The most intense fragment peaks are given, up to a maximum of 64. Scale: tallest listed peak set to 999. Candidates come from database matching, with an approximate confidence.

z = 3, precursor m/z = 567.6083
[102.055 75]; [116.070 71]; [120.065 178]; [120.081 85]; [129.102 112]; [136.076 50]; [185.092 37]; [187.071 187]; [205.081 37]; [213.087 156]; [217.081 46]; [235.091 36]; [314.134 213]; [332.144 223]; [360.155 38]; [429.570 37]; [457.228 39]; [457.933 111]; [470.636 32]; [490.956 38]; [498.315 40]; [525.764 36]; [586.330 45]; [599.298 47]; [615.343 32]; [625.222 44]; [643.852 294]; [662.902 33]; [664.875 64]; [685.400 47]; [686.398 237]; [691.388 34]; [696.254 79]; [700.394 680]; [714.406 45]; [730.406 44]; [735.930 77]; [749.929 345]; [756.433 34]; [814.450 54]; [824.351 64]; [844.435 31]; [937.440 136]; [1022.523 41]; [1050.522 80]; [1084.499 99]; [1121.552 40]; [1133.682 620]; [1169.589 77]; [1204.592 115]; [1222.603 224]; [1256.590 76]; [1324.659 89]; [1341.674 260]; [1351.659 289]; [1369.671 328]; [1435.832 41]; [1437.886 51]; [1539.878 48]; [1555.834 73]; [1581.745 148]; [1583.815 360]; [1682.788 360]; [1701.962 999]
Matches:
  GDDAHEAKLIATFPDT (99%)
Formula: C74H113N19O27 | Theoretical neutral mass: 1699.8053 Da | Matched intensity: 32% | Protein's organism: Bos taurus
Peak annotations: 102.055 is y1-H2O, 120.065 is y1, 120.081 is imm F, 217.081 is y2-H2O, 235.091 is y2, 314.134 is y3-H2O, 332.144 is y3, 360.155 is internal FPD, 525.764 is b10 2+, 625.222 is b6, 696.254 is b7, 824.351 is b8, 937.440 is b9, 1022.523 is a10, 1050.522 is b10, 1121.552 is b11, 1204.592 is b12-H2O, 1222.603 is b12, 1341.674 is a13, 1351.659 is b13-H2O, 1369.671 is b13, 1581.745 is b15

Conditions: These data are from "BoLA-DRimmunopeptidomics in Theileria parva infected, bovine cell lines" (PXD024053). Origin (species): Bos taurus. Enzyme: none (no digestion step).